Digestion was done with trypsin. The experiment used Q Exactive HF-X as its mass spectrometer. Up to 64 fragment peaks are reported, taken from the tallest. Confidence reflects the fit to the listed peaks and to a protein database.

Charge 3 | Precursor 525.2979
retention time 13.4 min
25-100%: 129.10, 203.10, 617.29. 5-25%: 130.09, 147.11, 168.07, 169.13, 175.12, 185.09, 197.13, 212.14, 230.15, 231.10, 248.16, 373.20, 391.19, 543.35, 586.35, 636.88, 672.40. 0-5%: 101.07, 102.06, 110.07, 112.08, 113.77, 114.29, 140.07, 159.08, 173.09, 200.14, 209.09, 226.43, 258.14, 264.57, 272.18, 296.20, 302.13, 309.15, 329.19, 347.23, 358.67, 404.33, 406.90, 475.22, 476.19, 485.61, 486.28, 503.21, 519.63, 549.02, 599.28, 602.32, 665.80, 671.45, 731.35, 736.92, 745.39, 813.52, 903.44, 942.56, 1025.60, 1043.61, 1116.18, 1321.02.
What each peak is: imm E (102.06) | y1-H2O+ (129.10) | y1-NH3+ (130.09) | y1+ (147.11) | a2+ (203.10) | y2-H2O+ (230.15) | b2+ (231.10) | y2+ (248.16) | y5++ (272.18) | int PVV (296.20) | b3+ (302.13) | y3+ (347.23) | parent-NH3+++ (519.63) | y5+ (543.35) | y11++ (586.35) | y12++ (636.88) | y6+ (671.45) | y13++ (672.40) | y14++ (736.92) | y8+ (813.52) | b9+ (903.44) | y9+ (942.56) | y10-H2O+ (1025.60) | y10+ (1043.61)
Peptide candidates:
1. TEATKTEAAKPVVTK - 0.99
Theoretical neutral mass: 1572.8723 Da | Intensity explained: 57% | Backbone bonds with an ion: 12 of 14 | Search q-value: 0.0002 | Precursor neutral mass: 1572.872 Da | Order not shown by the fragments: P11-V12